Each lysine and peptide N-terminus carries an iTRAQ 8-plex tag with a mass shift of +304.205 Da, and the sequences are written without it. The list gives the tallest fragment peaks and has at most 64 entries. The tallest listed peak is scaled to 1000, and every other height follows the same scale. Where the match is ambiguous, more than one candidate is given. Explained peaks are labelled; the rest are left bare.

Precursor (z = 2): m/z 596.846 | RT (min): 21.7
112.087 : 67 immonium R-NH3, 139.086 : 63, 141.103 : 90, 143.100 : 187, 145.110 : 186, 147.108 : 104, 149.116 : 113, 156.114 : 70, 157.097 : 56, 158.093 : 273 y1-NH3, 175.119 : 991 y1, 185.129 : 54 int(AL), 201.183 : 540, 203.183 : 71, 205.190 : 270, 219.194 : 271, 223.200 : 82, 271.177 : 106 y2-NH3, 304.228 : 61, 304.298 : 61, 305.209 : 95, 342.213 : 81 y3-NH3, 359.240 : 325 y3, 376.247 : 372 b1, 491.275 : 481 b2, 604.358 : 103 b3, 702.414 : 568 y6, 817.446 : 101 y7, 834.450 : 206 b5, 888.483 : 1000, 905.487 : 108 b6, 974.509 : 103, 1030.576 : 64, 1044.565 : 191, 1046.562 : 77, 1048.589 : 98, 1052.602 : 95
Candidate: ADITEALR
Reliability: high, 99%
Mods: only the fixed ones
Cleavages seen: 6 of 7
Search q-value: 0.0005
Protein: Neurofilament medium chain a (A0A3Q1HS12)
Position in protein: 257-264
Protein's organism: Acanthochromis polyacanthus
Residues the ladder does not order: T4-E5

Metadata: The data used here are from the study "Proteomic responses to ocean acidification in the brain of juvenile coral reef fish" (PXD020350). Sample from Acanthochromis polyacanthus. Sample details: material: whole brain; time: juvenile, 5 weeks old; extract: protein, tryptic peptides, SCX fractionated; mixed channels: control and elevated CO2 (short-term, long-term, inter-generational) for sensitive and tolerant parental phenotypes. The peptides come from proteins digested with trypsin. The instrument was Q Exactive HF.